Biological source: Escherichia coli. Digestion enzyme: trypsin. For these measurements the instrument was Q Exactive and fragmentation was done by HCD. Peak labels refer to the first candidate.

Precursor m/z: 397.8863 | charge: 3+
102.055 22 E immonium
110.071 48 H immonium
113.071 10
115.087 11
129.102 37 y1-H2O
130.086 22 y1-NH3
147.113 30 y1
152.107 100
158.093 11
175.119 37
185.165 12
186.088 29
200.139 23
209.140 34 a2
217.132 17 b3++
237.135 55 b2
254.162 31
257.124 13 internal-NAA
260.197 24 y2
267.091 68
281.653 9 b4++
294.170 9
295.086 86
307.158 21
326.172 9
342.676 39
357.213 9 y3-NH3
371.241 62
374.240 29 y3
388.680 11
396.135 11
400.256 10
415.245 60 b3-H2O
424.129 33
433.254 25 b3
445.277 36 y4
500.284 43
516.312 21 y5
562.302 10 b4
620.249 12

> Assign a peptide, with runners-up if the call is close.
{"HVK(cr)ENAANIK": "near certain"}

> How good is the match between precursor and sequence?
With a calculated m/z of 397.8875, the error comes to -3.1 ppm.

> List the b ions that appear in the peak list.
b2, b3 and b4.